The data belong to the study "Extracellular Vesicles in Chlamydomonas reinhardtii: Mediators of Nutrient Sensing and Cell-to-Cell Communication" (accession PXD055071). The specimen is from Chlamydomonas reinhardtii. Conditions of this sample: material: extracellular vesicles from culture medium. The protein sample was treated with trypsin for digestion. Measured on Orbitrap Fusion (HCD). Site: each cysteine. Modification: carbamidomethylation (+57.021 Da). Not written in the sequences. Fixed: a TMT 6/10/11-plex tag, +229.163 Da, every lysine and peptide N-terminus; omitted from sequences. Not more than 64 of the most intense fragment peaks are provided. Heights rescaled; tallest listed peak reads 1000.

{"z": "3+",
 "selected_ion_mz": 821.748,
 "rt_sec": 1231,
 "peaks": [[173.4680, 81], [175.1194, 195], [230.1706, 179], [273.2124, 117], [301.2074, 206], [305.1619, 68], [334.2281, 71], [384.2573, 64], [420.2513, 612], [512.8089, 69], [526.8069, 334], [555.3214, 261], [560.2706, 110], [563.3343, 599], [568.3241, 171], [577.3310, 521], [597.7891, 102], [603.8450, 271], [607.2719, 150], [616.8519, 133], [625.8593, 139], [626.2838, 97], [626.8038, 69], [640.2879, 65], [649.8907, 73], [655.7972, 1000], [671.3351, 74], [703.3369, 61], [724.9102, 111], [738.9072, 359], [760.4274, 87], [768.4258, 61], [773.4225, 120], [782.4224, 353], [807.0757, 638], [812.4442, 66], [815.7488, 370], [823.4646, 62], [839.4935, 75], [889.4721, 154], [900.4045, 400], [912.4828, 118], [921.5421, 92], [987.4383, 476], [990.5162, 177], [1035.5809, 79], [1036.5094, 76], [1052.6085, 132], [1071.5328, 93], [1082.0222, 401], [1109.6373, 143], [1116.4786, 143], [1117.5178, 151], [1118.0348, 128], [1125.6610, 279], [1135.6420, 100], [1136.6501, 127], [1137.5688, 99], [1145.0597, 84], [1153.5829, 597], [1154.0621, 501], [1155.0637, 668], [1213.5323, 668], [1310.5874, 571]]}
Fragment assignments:
mz,ion
175.12,y1 +R
640.29,y5
900.40,y7 +PY
987.44,y8 +S
1116.48,y9 +E
1213.53,y10 +P
607.27,y10^2
1310.59,y11 +P
655.80,y11^2
1082.02,y19^2
301.21,b1 +A
334.23,b4^2 +PLR
839.49,b6 +GD
420.25,b6^2
1052.61,b8 +VN
526.81,b8^2
577.33,b9^2 +T
625.86,b10^2 +P
738.91,b12^2 +PE
782.42,b13^2 +S
912.48,b15^2 +PY
1071.53,b18^2 +SCA
1145.06,b19^2 +F
305.16,y2-NH3
921.54,b7-NH3
1035.58,b8-NH3
1135.64,b9-H2O
568.32,b9-H2O^2
616.85,b10-H2O^2
773.42,b13-H2O^2
273.21,a1
815.75,precursor-H2O^3
230.17,cleaved tag
1136.65,b9-H2O+i
Peptide call: APLRGDVNTPPESPYSCAFR, 0.99
Formula: C105[13C]4H168N29[15N]O33S
Calculated mass: 2462.2215 Da
Bond coverage: 12 of 19
Species: Chlamydomonas reinhardtii
Measured neutral mass: 2462.222 Da
Termini: one end was not made by the enzyme
Order not fixed by the main ion series: P2-R4, G5-D6, V7-N8, P14-Y15, S16-A18